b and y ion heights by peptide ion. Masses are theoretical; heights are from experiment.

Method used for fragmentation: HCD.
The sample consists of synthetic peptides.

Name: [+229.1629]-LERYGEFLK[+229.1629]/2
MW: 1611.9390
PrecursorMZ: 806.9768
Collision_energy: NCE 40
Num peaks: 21
343.254 47 b1+
376.276 100 y1+
472.297 47 b2+
489.266 3 b6++
489.360 27 y2+
562.801 6 b7++
571.332 21 y7++
619.343 3 b8++
628.398 28 b3+
635.853 3 y8++
636.428 35 y3+
765.471 8 y4+
791.461 4 b4+
822.492 25 y5+
848.483 7 b5+
977.525 40 b6+
985.556 35 y6+
1124.594 23 b7+
1141.657 7 y7+
1237.678 13 b8+
1270.699 4 y8+

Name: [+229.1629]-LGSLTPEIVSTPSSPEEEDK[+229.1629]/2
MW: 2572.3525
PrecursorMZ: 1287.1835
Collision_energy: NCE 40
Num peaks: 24
343.254 33 b1+
376.276 100 y1+
400.276 27 b2+
487.308 86 b3+
491.303 25 y2+
600.392 77 b4+
620.345 18 y3+
701.440 95 b5+
749.388 24 y4+
878.430 3 y5+
927.535 59 b7+
975.483 63 y6+
1040.619 32 b8+
1062.515 17 y7+
1139.687 23 b9+
1149.547 9 y8+
1226.719 11 b10+
1246.600 77 y9+
1327.767 5 b11+
1347.648 12 y10+
1434.680 20 y11+
1533.748 8 y12+
1646.832 3 y13+
1872.928 5 y15+

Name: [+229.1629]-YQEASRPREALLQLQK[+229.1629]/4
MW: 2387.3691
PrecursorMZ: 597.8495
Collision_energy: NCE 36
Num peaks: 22
252.671 6 y2++
376.276 100 y1+
393.234 6 b1+
449.572 11 b9+++
473.251 6 b10+++
482.756 11 b6++
504.334 83 y2+
510.946 17 b11+++
521.292 8 b2+
548.640 17 b12+++
580.354 42 y13+++
591.327 78 b13+++
617.418 58 y3+
629.021 14 b14+++
650.335 22 b3+
671.707 8 b15+++
712.943 14 y10++
721.372 6 b4+
765.915 14 b11++
822.457 19 b12++
886.486 22 b13++
1007.058 8 b15++

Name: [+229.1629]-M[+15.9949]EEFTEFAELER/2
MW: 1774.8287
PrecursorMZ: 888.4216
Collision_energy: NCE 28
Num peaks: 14
175.119 100 y1+
304.162 8 y2+
377.206 25 b1+
417.246 50 y3+
506.248 17 b2+
617.325 8 y5+
635.291 17 b3+
764.394 33 y6+
782.359 8 b4+
893.436 17 y7+
994.484 8 y8+
1012.449 17 b6+
1141.552 17 y9+
1399.638 8 y11+

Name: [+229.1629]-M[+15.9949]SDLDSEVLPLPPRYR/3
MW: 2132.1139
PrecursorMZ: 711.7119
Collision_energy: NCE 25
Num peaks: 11
175.119 25 y1+
344.698 25 y5++
449.767 50 y7++
555.843 25 y9++
663.880 100 y11++
688.389 50 y5+
777.936 50 y13++
807.376 50 b5+
898.526 75 y7+
1023.450 50 b7+
1122.519 25 b8+

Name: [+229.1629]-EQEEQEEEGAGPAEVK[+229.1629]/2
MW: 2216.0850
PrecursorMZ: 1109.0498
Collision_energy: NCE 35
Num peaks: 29
359.213 39 b1+
376.276 100 y1+
475.344 59 y2+
487.271 30 b2+
604.387 26 y3+
616.314 43 b3+
675.424 3 y4+
745.357 47 b4+
772.477 47 y5+
829.498 80 y6+
873.415 35 b5+
900.535 18 y7+
957.557 60 y8+
1002.458 50 b6+
1086.599 26 y9+
1131.500 42 b7+
1215.642 26 y10+
1260.543 50 b8+
1317.564 35 b9+
1344.684 17 y11+
1388.601 47 b10+
1445.623 39 b11+
1472.743 14 y12+
1601.786 13 y13+
1613.713 13 b13+
1730.828 6 y14+
1742.755 21 b14+
1841.824 19 b15+
1858.887 4 y15+

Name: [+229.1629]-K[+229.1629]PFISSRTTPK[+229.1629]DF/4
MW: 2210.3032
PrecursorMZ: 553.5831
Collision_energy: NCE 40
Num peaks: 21
166.086 12 y1+
281.113 4 y2+
294.218 100 b1++
342.744 4 b2++
368.216 9 y4++
416.278 32 b3++
425.604 11 b7+++
472.820 28 b4++
492.969 3 b9+++
516.336 27 b5++
559.852 15 b6++
587.428 22 b1+
590.830 5 y8++
634.346 15 y9++
638.371 12 y3+
690.888 17 y10++
735.424 55 y4+
764.422 8 y11++
812.948 67 y12++
836.472 7 y5+
937.519 8 y6+

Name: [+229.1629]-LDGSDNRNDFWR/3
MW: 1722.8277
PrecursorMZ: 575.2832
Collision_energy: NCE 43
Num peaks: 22
175.119 100 y1+
343.254 24 b1+
361.198 24 y2+
447.222 2 y6++
458.281 49 b2+
494.256 6 b7++
504.244 56 y7++
508.267 70 y3+
515.303 21 b3+
551.278 3 b8++
561.757 1 y8++
602.335 15 b4+
605.273 1 y9++
608.791 45 b9++
623.294 13 y4+
633.784 15 y10++
682.326 3 b10++
691.298 2 y11++
717.362 42 b5+
737.337 18 y5+
775.365 1 b11++
831.405 4 b6+

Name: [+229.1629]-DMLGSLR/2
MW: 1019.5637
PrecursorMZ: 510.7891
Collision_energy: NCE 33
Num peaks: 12
175.119 100 y1+
288.203 6 y2+
345.197 42 b1+
375.235 2 y3+
432.257 11 y4+
476.238 25 b2+
545.341 12 y5+
589.322 23 b3+
646.343 32 b4+
676.381 47 y6+
733.375 69 b5+
846.459 20 b6+

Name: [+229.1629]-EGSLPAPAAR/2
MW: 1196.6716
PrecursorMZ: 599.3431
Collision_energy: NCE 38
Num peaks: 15
175.119 100 y1+
246.156 8 y2+
359.213 36 b1+
414.246 18 y4+
416.234 9 b2+
503.266 50 b3+
582.336 62 y6+
616.350 98 b4+
695.420 12 y7+
713.403 13 b5+
782.452 9 y8+
784.440 81 b6+
839.473 45 y9+
952.530 16 b8+
1023.567 12 b9+

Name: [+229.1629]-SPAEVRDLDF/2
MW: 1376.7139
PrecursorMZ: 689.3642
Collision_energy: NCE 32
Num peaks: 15
166.086 4 y1+
281.113 4 y2+
317.202 29 b1+
435.256 6 b6++
485.292 6 b3+
492.769 20 b7++
549.311 6 b8++
606.825 100 b9++
614.335 44 b4+
665.325 2 y5+
713.403 9 b5+
764.394 30 y6+
893.436 2 y7+
964.473 1 y8+
1061.526 33 y9+

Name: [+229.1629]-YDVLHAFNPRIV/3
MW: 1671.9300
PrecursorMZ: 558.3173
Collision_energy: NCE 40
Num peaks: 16
231.170 3 y2+
393.234 7 b1+
429.240 17 b5++
464.758 8 b6++
477.269 9 y8++
484.324 26 y4+
508.260 100 b2+
595.314 4 b8++
598.367 13 y5+
607.329 84 b3+
720.413 89 b4+
745.436 45 y6+
816.473 64 y7+
857.472 3 b5+
953.532 13 y8+
1066.616 1 y9+

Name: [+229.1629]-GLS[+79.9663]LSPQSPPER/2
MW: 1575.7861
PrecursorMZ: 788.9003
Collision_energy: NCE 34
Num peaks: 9
175.119 100 y1+
287.192 48 b1+
400.276 28 b2+
401.214 9 y3+
498.267 68 y4+
585.299 14 y5+
810.410 68 y7+
897.442 30 y8+
1010.527 34 y9+

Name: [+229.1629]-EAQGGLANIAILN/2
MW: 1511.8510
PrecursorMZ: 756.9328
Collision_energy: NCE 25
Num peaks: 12
133.061 18 y1+
246.145 100 y2+
359.229 18 y3+
430.266 18 y4+
558.308 12 b3+
672.351 12 b5+
785.435 29 b6+
856.473 29 b7+
970.516 53 b8+
1083.600 24 b9+
1154.637 65 b10+
1267.721 35 b11+